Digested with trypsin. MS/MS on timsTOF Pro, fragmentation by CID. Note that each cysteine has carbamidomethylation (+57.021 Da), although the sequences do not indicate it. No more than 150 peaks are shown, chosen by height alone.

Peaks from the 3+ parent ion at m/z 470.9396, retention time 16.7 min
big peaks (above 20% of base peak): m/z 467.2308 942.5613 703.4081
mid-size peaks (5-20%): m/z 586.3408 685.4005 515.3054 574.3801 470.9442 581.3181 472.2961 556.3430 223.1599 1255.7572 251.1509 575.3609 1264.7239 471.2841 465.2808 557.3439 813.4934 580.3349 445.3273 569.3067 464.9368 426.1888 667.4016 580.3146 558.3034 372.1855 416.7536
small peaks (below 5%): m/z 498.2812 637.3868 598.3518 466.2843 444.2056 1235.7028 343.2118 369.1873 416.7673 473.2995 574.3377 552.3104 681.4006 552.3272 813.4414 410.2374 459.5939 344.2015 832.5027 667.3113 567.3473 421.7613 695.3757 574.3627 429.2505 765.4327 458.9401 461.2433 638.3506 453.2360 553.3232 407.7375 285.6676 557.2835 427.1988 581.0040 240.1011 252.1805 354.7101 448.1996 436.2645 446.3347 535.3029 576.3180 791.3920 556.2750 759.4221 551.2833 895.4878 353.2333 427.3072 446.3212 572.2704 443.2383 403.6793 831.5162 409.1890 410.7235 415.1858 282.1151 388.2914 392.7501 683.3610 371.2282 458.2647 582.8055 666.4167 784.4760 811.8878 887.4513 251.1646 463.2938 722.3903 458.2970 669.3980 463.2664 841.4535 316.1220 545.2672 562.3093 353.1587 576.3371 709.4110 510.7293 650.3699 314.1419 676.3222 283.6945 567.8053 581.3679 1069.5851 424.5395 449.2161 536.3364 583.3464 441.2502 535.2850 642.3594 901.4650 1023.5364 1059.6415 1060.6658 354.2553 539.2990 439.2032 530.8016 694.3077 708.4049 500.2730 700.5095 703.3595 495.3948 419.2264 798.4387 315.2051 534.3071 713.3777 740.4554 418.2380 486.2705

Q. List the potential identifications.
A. HLTDLKEEGKIK - confident, 99%

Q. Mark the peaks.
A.
ion	m/z
b4	467.2308
y6	703.4081
y6-H2O	685.4005
p^3	470.9442
y5-H2O	556.3430
y4^2	223.1599
y11-H2O	1255.7572
b2	251.1509
y5-H2O M+1	557.3439
y7-H2O	813.4934
p-H2O^3	464.9368
b5	580.3146
y11^2	637.3868
y5	574.3627
y7-NH3^2	407.7375
b6^2	354.7101
b10^2	576.3180
y4-H2O	427.3072
b7-NH3^2	410.7235
y3	388.2914
internal-TDLK	458.2647
b5-H2O	562.3093
b10-NH3^2	567.8053
b4-H2O	449.2161
b9	1023.5364
b6	708.4049
internal-LKEE	500.2730
b7^2	419.2264

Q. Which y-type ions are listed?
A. y3, y4, y5, y6 and y11.

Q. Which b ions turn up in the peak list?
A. b2, b4, b5, b6, b7, b9 and b10.